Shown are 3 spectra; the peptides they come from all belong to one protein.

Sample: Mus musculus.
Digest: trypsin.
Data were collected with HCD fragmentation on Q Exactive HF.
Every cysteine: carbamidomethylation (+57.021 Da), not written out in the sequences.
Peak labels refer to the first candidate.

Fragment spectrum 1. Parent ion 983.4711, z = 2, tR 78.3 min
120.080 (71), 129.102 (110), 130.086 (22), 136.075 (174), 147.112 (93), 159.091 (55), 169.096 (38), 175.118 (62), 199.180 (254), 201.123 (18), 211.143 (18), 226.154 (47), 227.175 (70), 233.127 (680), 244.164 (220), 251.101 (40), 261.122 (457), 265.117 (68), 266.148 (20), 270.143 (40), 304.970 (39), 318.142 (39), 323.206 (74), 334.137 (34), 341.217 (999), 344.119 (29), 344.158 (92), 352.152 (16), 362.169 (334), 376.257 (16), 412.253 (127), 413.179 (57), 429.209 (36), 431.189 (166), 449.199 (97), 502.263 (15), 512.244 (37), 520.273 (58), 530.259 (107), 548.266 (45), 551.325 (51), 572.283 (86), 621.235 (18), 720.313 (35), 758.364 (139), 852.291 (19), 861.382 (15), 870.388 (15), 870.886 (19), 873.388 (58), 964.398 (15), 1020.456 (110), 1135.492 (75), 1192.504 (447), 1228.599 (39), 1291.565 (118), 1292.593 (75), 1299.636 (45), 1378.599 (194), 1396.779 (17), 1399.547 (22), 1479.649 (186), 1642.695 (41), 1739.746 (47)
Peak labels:
147.112 y1+ +K
244.164 y2+ +P
341.217 y3+ +P
412.253 y4+ +A
572.283 y5+ +C
758.364 y6+ +W
873.388 y7+ +D
1020.456 y8+ +F
1135.492 y9+ +D
1192.504 y10+ +G
1291.565 y11+ +V
1378.599 y12+ +S
1479.649 y13+ +T
870.388 y15++ +PY
227.175 b2+ +LI
129.102 y1-H2O+
130.086 y1-NH3+
226.154 y2-H2O+
323.206 y3-H2O+
861.382 y15-H2O++
199.180 a2+
169.096 int AP
211.143 int IP
233.127 int PY-CO
261.122 int PY
265.117 int YT
266.148 int APP
344.158 int PYT-H2O
362.169 int PYT
449.199 int PYTS
548.266 int PYTSV
120.080 F immonium
136.075 Y immonium
159.091 W immonium
870.886 y15++ M+1
Candidate: LIPYTSVGDFDWCAPPK
Match confidence: confident, 99%
Not ruled out: none close

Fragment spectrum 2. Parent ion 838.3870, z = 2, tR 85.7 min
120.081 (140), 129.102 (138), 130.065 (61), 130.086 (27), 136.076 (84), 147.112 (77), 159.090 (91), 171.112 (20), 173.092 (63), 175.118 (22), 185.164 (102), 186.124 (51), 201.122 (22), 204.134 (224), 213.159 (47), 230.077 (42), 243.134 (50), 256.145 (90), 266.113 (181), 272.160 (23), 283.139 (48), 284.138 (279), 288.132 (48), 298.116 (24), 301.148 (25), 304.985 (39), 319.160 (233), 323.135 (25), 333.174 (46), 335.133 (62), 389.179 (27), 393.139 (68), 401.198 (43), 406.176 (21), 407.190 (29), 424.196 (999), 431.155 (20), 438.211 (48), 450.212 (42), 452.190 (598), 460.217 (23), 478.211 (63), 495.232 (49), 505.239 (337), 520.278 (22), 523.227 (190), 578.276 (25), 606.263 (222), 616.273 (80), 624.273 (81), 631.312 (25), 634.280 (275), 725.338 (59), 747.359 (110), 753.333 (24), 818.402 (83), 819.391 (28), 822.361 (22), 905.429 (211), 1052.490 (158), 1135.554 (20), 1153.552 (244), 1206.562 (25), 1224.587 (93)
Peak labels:
147.112 y1+ +K
204.134 y2+ +G
319.160 y3+ +D
505.239 y4+ +W
634.280 y5+ +E
747.359 y6+ +I
818.402 y7+ +A
905.429 y8+ +S
1052.490 y9+ +F
1153.552 y10+ +T
1224.587 y11+ +A
266.113 b3+ +[Gln->pyro-Glu]-QGP
452.190 b4+ +W
523.227 b5+ +A
624.273 b6+ +T
129.102 y1-H2O+
130.086 y1-NH3+
186.124 y2-H2O+
301.148 y3-H2O+
616.273 y5-H2O+
1206.562 y11-H2O+
606.263 b6-H2O+
753.333 b7-H2O+
424.196 a4+
495.232 a5+
173.092 int AT
243.134 int IE
256.145 int PW-CO
272.160 int SAI
284.138 int PW
407.190 int ATFS
431.155 int EWD
120.081 F immonium
159.090 W immonium
Candidate: [Gln->pyro-Glu]-QGPWATFSAIEWDGK
Match confidence: confident, 99%
Not ruled out: none close

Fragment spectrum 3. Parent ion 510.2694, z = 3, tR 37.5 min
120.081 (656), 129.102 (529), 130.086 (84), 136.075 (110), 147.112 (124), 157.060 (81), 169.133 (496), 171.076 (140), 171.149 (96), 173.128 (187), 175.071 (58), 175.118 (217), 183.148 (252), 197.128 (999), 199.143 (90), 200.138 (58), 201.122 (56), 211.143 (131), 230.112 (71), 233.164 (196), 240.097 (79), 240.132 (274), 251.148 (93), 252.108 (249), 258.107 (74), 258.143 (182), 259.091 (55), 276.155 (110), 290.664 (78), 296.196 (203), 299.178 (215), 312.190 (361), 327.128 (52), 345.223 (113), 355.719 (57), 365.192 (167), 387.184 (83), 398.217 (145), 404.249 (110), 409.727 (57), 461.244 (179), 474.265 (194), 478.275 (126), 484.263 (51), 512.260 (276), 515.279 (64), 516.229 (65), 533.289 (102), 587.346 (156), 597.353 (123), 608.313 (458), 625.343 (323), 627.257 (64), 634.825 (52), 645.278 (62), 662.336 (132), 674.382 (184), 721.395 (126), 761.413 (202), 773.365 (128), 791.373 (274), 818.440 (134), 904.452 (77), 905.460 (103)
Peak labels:
147.112 y1+ +K
276.155 y2+ +E
404.249 y3+ +K
533.289 y4+ +E
662.336 y5+ +E
791.373 y6+ +E
904.452 y7+ +I
634.825 y10++ +HNL
461.244 y11+++ +L
398.217 b3+ +FLH
512.260 b4+ +N
625.343 b5+ +L
129.102 y1-H2O+
130.086 y1-NH3+
258.143 y2-H2O+
515.279 y4-H2O+
773.365 y6-H2O+
387.184 y6-H2O++
608.313 b5-NH3+
721.395 b6-NH3+
233.164 a2+
484.263 a4+
365.192 int LHN
478.275 int LHNL
516.229 int EEEK
120.081 F immonium
Candidate: FLHNLIEEEKEK
Match confidence: confident, 99%
Not ruled out: none close

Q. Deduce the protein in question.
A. Structural maintenance of chromosomes flexible hinge domain-containing protein 1 (Smchd1, Q6P5D8).